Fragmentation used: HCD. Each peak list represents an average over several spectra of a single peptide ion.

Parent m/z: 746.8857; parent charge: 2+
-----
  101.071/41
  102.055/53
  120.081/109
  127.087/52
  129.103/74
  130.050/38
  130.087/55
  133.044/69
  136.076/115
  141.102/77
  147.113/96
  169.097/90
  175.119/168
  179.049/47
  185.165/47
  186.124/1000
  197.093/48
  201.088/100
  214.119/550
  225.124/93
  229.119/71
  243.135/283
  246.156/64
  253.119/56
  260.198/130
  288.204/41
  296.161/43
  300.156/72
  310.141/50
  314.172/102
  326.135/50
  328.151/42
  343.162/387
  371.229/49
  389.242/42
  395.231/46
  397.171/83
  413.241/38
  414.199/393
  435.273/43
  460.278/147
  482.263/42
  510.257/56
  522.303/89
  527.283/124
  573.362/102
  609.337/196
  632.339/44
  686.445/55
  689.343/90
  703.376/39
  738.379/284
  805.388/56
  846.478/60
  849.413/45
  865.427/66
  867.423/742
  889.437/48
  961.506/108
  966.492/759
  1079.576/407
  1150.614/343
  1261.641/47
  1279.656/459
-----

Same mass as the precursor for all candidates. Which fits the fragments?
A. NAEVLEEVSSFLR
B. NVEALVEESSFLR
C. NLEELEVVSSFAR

Choice B, NVEALVEESSFLR.

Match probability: 0.99
Assignments:
m/z 102.055: Imm-E
m/z 120.081: Imm-F
m/z 175.119: y1
m/z 186.124: a2
m/z 197.093: b2-NH3
m/z 201.088: internal EA
m/z 214.119: b2
m/z 229.119: internal VE
m/z 288.204: y2
m/z 296.161: internal EAL-H2O
m/z 300.156: internal VEA
m/z 314.172: internal EAL
m/z 326.135: b3-NH3
m/z 343.162: b3
m/z 397.171: b4-NH3
m/z 413.241: internal VEAL
m/z 414.199: b4
m/z 435.273: y3
m/z 510.257: b5-NH3
m/z 522.303: y4
m/z 527.283: b5
m/z 609.337: y5
m/z 738.379: y6
m/z 849.413: y7-H2O
m/z 867.423: y7
m/z 966.492: y8
m/z 1079.576: y9
m/z 1150.614: y10
m/z 1261.641: y11-H2O
m/z 1279.656: y11